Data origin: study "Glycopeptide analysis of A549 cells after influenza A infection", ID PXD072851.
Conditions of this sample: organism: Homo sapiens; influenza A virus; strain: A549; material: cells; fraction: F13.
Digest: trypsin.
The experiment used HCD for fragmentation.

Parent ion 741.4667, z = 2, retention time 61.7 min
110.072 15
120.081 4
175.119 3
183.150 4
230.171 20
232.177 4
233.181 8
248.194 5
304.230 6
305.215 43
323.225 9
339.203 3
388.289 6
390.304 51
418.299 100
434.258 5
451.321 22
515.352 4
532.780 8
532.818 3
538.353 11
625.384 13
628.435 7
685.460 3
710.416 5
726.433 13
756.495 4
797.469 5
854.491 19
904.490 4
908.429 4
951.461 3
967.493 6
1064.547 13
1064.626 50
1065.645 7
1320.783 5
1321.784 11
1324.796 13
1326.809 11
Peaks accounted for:
  305.215 cleaved tag
  339.203 int PLGA
  390.304 a1
  418.299 b1
  451.321 y1
  515.352 b2
  532.818 y8^2
  538.353 y2
  625.384 y3
  628.435 b3
  685.460 b4
  726.433 y4
  756.495 b5
  797.469 y5
  854.491 y6
  1064.626 y8
Hits: {"(tmtpro)-LPLGATSSK(tmtpro)": "99%"}
Modifications: a TMTpro tag on the N-terminus and a TMTpro tag on K9 | Calculated mass: 1480.9110 Da | Precursor error: +5.3 ppm | Share of listed intensity explained: 66% | Bond coverage: 8 of 8 | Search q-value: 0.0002 | Residues the ladder does not order: none